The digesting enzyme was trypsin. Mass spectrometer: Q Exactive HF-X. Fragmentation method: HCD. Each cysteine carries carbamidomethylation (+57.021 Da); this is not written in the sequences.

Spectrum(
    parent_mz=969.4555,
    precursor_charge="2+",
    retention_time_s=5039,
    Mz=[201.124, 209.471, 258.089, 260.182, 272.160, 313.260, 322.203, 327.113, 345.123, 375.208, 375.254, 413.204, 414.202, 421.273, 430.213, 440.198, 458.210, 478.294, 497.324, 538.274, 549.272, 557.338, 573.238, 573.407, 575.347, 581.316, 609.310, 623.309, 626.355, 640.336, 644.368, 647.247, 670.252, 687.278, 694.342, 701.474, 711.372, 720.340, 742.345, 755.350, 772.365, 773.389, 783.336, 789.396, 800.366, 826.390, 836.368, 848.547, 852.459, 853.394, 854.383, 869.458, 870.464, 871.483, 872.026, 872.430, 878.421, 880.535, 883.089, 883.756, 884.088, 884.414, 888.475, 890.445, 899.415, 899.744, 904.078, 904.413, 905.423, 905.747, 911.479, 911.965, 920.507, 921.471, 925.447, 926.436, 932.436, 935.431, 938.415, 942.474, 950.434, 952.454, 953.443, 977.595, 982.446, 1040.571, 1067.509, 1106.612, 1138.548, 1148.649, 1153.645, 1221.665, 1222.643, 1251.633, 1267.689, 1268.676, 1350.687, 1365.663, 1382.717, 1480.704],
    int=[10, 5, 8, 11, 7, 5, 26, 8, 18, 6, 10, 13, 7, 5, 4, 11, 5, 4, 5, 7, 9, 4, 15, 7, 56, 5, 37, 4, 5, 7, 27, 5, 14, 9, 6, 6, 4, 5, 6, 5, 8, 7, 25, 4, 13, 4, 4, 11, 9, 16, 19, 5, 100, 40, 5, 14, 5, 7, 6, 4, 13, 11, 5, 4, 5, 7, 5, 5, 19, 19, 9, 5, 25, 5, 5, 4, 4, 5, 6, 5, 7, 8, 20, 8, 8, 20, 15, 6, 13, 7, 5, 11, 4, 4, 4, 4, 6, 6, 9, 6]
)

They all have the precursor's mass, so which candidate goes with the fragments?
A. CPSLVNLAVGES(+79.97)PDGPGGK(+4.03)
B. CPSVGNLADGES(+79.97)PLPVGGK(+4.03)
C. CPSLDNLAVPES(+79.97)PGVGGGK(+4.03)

C.

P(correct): 0.99
Identified fragments: internal SL 201.124, b2 258.089, y4 322.203, b3-H2O 327.113, b3 345.123, internal PSLD 413.204, internal DNLA 414.202, y5 421.273, a4 430.213, b4-H2O 440.198, b4 458.210, y6 478.294, b5 573.238, y7 575.347, internal PSLDNL 640.336, y8-H3PO4 644.368, internal PES(+79.97)PGV 647.247, b6-NH3 670.252, b6 687.278, y8 742.345, a7 772.365, b7-NH3 783.336, b7 800.366, b8-H2O 853.394, b8-NH3 854.383, y10-H3PO4 870.464, y10-H2O 950.434, b9-H2O 952.454, b9-NH3 953.443, y12-H3PO4 1040.571, b10 1067.509, y12 1138.548, y13-H3PO4 1153.645, y13 1251.633, y14-H3PO4 1267.689, y14 1365.663, y15-H3PO4 1382.717, y15 1480.704